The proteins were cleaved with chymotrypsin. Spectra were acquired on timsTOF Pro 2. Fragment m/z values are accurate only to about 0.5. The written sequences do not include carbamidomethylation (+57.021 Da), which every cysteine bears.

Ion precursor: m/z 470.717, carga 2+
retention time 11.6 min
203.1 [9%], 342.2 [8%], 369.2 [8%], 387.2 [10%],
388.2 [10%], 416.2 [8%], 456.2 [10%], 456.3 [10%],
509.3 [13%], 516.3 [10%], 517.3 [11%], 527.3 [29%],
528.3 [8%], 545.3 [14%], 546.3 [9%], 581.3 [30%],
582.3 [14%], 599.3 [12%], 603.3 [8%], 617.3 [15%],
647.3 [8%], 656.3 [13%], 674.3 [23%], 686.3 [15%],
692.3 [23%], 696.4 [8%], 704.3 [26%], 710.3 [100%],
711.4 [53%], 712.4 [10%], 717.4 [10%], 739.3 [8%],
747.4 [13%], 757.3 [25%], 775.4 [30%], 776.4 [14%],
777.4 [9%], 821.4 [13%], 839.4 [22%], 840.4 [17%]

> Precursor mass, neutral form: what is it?
Mass (neutral) 939.419 Da, computed as (m/z − 1.00728) × 2.

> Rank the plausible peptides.
TEEKESAF [99%]

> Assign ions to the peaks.
581.3 is y5+; 710.3 is y6+ +E; 839.4 is y7+ +E; 617.3 is b5+; 704.3 is b6+ +S; 775.4 is b7+ +A; 692.3 is y6-H2O+; 821.4 is y7-H2O+; 342.2 is b3-H2O+; 599.3 is b5-H2O+; 686.3 is b6-H2O+; 757.3 is b7-H2O+; 203.1 is a2+; 747.4 is a7+; 582.3 is y5+ iso1; 711.4 is y6+ iso1; 776.4 is b7+ iso1

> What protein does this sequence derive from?
Malate dehydrogenase, cytoplasmic (MDH1, P40925), residues 321 to 328.